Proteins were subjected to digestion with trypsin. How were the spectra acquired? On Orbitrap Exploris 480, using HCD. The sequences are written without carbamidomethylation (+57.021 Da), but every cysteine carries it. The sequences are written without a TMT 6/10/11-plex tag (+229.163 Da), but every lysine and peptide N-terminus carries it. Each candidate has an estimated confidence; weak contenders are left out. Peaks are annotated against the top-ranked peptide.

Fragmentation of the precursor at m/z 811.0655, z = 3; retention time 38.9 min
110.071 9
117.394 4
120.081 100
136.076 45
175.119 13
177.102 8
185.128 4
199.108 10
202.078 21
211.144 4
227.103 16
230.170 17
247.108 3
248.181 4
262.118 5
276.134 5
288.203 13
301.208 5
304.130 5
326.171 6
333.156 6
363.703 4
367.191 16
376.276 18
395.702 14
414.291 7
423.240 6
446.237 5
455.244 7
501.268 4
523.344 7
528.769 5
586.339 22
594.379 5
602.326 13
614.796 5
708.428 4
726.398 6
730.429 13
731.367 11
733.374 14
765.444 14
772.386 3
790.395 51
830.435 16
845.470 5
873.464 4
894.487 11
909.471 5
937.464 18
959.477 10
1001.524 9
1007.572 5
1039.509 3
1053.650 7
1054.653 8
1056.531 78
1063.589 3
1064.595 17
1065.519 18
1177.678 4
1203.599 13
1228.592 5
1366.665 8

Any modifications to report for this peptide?
Yes, the peptide is modified: oxidation on M5.

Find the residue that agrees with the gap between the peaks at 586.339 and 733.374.
Gap: 147.035 | Match: methionine (M) with oxidation | Residue mass: 147.035

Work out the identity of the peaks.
{"175.119": "y1 +R", "288.203": "y2 +I", "602.326": "y5 +ANE", "731.367": "y6 +E", "830.435": "y7 +V", "959.477": "y8 +E", "1056.531": "y9 +P", "528.769": "y9²⁺", "1203.599": "y10 +F", "1366.665": "y11 +Y", "301.208": "b1 +A", "414.291": "b2 +I", "586.339": "b4 +GD", "733.374": "b5 +M(+15.99)", "790.395": "b6 +G", "937.464": "b7 +F", "1065.519": "b8 +Q", "1228.592": "b9 +Y", "1039.509": "y9-NH3", "726.398": "b6-CH4SO", "772.386": "b6-H2O", "873.464": "b7-CH4SO", "1001.524": "b8-CH4SO", "909.471": "a7", "199.108": "internal PE-CO", "227.103": "internal PE", "276.134": "internal FQ", "326.171": "internal PEV", "333.156": "internal GFQ", "120.081": "immonium F", "136.076": "immonium Y", "230.170": "intact tag"}

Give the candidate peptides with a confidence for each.
#1 AIGDM(+15.99)GFQYFPEVEANEIR	99%